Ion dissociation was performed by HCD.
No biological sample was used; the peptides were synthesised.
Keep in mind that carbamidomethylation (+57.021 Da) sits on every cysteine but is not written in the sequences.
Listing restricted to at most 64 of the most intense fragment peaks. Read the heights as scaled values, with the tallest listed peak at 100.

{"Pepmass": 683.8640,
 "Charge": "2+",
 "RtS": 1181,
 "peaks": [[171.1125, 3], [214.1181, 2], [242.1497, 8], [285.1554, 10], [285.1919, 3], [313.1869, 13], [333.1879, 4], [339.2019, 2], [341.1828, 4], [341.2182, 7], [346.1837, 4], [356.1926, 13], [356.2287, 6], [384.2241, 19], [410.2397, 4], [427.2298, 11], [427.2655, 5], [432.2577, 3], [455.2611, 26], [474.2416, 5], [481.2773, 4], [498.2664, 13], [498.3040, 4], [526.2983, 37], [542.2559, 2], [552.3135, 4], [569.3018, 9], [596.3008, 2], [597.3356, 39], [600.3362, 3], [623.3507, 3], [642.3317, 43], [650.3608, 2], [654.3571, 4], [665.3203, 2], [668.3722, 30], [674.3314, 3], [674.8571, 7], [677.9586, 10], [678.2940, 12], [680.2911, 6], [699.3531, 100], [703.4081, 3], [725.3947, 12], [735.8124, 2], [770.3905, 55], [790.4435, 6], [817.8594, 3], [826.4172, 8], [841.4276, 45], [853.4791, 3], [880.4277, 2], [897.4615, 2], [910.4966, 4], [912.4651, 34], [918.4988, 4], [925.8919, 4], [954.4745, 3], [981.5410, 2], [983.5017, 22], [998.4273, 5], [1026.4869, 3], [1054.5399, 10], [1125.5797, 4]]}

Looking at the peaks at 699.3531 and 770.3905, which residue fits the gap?
Delta = 71.0374; match: alanine (A) (residue mass 71.0371).

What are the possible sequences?
1) AVAAAAAAAGPAGAGGGR (prob. 99%)

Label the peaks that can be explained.
171.1125 b2
214.1181 int(AAA)
242.1497 b3
285.1554 int(AAAA)
285.1919 a4
313.1869 b4
346.1837 y4
356.2287 a5
384.2241 b5
427.2655 a6
455.2611 b6
474.2416 y6
498.3040 a7
526.2983 b7
597.3356 b8
642.3317 y8
650.3608 b9-H2O
668.3722 b9
674.8571 precursor-H2O²⁺
699.3531 y9
725.3947 b10
770.3905 y10
841.4276 y11
912.4651 y12
983.5017 y13
1054.5399 y14
1125.5797 y15

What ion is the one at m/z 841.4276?
Assignment for m/z 841.4276: y11, i.e. the last 11 residues (AAGPAGAGGGR), charge 1+.